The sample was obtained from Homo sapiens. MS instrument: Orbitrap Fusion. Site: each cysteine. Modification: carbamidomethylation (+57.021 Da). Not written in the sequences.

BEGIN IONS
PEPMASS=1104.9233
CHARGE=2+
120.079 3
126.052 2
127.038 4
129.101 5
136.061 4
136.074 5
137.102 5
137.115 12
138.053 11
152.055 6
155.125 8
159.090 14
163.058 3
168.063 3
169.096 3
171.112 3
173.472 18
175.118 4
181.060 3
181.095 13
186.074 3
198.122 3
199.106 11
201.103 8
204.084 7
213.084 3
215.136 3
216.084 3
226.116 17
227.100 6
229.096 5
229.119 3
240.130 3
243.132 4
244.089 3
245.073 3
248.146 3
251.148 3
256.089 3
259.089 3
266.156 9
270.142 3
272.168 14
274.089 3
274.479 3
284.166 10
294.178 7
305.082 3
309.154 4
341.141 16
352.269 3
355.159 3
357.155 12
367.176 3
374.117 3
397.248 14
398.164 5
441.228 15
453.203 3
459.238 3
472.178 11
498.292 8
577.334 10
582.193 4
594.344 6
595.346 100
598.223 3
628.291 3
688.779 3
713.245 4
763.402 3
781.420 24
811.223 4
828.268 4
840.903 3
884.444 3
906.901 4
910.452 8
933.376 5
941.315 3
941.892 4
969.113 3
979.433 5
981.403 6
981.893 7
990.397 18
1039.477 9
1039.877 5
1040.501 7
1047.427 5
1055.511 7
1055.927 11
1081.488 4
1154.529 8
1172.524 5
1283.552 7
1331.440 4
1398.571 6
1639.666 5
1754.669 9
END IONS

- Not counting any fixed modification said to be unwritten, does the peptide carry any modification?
  Yes - phosphorylation on S6 and a heavy SILAC label on K18.

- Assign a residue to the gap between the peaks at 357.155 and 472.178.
  The peaks are 115.023 apart, matching aspartate (D) with residue mass 115.027.

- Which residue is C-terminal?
  Lysine (K).

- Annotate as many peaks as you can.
  - 137.115: y1-H2O
- 155.125: y1
- 159.090: Imm-W
- 171.112: internal PT-CO
- 181.095: internal PT-H2O
- 198.122: internal PQ-CO
- 199.106: internal PT
- 201.103: a2
- 215.136: internal TL
- 226.116: internal PQ
- 229.096: b2
- 243.132: internal LE
- 244.089: internal QD
- 245.073: internal DE
- 259.089: internal EE
- 266.156: y2-H2O
- 284.166: y2
- 341.141: internal PQD
- 357.155: b3
- 374.117: internal EDE
- 397.248: y3
- 398.164: internal PQDG
- 441.228: internal PTLE
- 472.178: b4
- 498.292: y4
- 577.334: y5-H2O
- 595.346: y5
- 598.223: b6-H3PO4
- 713.245: b7-H3PO4
- 763.402: y6-H2O
- 781.420: y6
- 811.223: b7
- 828.268: b8-H3PO4
- 910.452: y7
- 941.892: y16-H3PO4 2+
- 990.397: y17-H3PO4 2+
- 1055.927: parent-H3PO4 2+
- 1154.529: y9
- 1283.552: y10
- 1398.571: y11
- 1639.666: y14-H3PO4
- 1754.669: y15-H3PO4

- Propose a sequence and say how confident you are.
  MPQDGS(ph)DDEDEEWPTLEK(+8) (confidence 0.99)